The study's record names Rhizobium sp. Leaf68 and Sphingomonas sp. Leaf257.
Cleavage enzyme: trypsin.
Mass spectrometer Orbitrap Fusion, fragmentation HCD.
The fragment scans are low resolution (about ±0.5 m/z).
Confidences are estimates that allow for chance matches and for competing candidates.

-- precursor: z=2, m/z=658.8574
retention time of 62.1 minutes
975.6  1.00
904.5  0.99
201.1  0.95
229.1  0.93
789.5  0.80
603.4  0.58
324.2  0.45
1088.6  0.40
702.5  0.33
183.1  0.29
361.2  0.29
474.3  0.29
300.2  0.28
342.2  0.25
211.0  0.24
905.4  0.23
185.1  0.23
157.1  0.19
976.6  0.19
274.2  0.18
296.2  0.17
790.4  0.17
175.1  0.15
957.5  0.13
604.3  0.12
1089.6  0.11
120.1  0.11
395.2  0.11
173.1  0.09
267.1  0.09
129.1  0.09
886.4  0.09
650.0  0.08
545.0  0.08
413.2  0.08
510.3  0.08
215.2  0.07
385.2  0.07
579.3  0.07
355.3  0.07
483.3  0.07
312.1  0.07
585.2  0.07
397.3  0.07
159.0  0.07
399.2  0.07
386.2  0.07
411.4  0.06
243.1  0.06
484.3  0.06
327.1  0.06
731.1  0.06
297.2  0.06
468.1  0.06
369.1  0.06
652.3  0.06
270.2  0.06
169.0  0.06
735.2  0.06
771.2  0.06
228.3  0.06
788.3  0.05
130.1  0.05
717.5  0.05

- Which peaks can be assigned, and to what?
  175.1 → y1
274.2 → y2
361.2 → y3
474.3 → y4
603.4 → y5
702.5 → y6
789.5 → y7
904.5 → y8
975.6 → y9
1088.6 → y10
545.0 → y10^2
229.1 → b2
342.2 → b3
413.2 → b4
157.1 → y1-H2O
886.4 → y8-H2O
957.5 → y9-H2O
211.0 → b2-H2O
324.2 → b3-H2O
510.3 → b5-H2O
201.1 → a2
385.2 → a4
395.2 → b4-H2O or y7^2
650.0 → precursor-H2O^2
604.3 → y5 isotope
790.4 → y7 isotope
905.4 → y8 isotope
976.6 → y9 isotope
1089.6 → y10 isotope

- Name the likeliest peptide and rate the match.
  EVIADSVELSVR, probability 99%